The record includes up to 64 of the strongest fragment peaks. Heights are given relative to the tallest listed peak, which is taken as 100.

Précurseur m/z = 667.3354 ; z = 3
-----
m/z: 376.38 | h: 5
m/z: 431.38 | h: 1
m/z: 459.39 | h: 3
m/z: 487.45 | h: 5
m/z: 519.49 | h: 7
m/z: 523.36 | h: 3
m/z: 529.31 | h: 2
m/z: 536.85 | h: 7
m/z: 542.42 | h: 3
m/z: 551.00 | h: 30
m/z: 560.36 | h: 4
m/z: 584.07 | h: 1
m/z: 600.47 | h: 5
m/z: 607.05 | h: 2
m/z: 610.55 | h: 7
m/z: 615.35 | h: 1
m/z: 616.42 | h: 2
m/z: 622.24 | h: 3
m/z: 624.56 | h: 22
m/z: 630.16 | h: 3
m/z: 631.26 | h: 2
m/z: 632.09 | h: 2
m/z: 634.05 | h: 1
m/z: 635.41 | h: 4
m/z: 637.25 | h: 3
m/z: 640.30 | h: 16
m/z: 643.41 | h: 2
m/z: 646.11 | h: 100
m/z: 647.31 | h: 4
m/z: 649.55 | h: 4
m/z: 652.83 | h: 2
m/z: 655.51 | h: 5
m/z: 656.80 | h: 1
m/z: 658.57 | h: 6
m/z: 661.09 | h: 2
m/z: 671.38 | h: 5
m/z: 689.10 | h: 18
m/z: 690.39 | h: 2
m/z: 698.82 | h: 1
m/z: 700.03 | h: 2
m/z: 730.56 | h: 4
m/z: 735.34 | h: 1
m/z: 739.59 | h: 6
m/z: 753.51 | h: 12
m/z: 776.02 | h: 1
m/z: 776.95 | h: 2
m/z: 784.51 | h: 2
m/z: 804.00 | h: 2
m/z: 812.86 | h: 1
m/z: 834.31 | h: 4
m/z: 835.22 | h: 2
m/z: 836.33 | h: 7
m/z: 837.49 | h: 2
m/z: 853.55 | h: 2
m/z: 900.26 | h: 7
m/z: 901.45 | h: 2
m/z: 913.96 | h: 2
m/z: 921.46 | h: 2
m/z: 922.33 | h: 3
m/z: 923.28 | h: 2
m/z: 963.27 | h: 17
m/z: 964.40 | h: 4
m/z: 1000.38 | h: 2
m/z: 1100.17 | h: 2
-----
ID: (tmt)-GNQAAYEHFETM(ox)K(tmt) (confidence 99%)
PTMs: a TMT 6/10/11-plex tag on the N-terminus, oxidation on M12 and a TMT 6/10/11-plex tag on K13 | Molecular formula: C82[13C]8H136N20[15N]2O27S | Intensity explained: 34% | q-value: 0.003 | Order not shown by the fragments: G1-A4, Y6-E7
Fragment matches: 551.00: b8 2+, 624.56: b9 2+ or y3, 689.10: b10 2+, 963.27: b7, 753.51: y4, 519.49: y6 2+, 739.59: b11 2+, 671.38: b5, 600.47: b4, 376.38: y1, 964.40: b7 iso1, 523.36: y2

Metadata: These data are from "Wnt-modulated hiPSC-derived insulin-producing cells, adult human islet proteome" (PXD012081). The sample was sourced from Homo sapiens. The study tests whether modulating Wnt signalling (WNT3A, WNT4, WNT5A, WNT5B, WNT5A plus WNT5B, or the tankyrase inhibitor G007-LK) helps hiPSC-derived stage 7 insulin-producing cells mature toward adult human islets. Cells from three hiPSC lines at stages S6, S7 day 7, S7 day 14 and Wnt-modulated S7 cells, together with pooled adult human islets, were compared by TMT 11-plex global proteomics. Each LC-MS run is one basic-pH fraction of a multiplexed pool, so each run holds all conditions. Sample conditions: run type: fraction series; material: hiPSC-derived pancreatic endocrine cells and adult pancreatic islets (mixed in TMT pool); extract: basic pH reversed-phase peptide fraction. Digest: trypsin. Note that the data were acquired on Orbitrap Fusion with CID fragmentation. Fragment m/z values are accurate only to about 0.5.